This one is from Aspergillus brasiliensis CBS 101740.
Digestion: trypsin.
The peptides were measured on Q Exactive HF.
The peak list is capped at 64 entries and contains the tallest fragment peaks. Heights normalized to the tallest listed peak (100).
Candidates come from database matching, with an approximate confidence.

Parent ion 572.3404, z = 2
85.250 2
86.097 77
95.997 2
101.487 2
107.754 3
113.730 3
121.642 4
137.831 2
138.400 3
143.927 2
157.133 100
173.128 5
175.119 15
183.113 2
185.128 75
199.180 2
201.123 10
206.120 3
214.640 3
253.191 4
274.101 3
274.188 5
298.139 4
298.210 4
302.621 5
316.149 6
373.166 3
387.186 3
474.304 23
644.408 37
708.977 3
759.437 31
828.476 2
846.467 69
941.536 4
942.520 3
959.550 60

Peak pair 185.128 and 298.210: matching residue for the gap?
Observed 113.082, residue mass 113.084, matched to leucine or isoleucine (L/I).

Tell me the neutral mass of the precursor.
1142.666 Da. Working: subtract the proton mass 1.00728 from the m/z, then multiply by 2.

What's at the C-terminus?
R, arginine.

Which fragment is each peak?
y1 175.12, y2 274.19, y4 474.30, y6 644.41, y7 759.44, y8 846.47, y9 959.55, b2 185.13, b3 298.21, y9-H2O 941.54, y9-NH3 942.52, a2 157.13, internal-LS-CO 173.13, internal-LS-H2O 183.11, internal-LS 201.12, internal-SDA 274.10, internal-LSD-H2O 298.14, internal-LSD 316.15, internal-LSDA 387.19, immonium L/I 86.10

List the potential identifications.
AILSDAVSLVR (very high)

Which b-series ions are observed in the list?
b2 and b3.

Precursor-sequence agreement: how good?
Calculated m/z: 572.3402; error: +0.3 ppm.

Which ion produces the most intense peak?
That peak, m/z 157.133, is a2: the first 2 residues (AI), charge 1+, minus CO.